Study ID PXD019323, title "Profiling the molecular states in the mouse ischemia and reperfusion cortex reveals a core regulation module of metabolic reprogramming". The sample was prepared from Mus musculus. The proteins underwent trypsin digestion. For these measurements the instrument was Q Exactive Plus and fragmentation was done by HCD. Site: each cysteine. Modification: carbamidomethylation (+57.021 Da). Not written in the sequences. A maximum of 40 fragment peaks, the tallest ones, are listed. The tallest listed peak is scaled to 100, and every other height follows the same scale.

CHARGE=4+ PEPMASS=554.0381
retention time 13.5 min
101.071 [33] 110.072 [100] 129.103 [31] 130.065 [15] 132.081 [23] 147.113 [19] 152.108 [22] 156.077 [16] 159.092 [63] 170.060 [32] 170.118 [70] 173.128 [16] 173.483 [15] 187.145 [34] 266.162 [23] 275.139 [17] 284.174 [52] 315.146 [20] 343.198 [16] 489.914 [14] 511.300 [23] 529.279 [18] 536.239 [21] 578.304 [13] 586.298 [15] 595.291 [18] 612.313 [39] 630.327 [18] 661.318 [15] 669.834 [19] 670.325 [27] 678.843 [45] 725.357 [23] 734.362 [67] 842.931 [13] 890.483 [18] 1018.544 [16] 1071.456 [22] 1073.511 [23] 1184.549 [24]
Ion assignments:
| m/z | ion |
|---|---|
| 110.072 | immonium H |
| 734.362 | y13-NH3(2+) |
| 159.092 | immonium W |
| 284.174 | y2 |
| 678.843 | y12(2+) |
| 612.313 | b5-H2O |
| 101.071 | immonium Q |
| 129.103 | y1-H2O |
| 670.325 | y12-NH3(2+) |
| 511.300 | y4 |
| 266.162 | y2-H2O |
| 315.146 | b3 |
| 669.834 | y12-H2O(2+) |
| 147.113 | y1 |
| 890.483 | y7 |
| 529.279 | b4 |
| 630.327 | b5 |
| 1018.544 | y8 |
| 343.198 | int. GAK[hydroxyisobutyryl] |
| 842.931 | y15(2+) |
| 578.304 | y9(2+) |
Ranking:
1) WGAK[hydroxyisobutyryl]TVQGSGHQEHINIHK: fairly high, 90%
Elemental formula: C97H149N31O29 | Theoretical neutral mass: 2212.1137 Da | Mass error: +4.3 ppm | Matched intensity: 61% | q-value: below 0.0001 | Protein: Src substrate cortactin (Cttn, Q60598) | Taxon: Mus musculus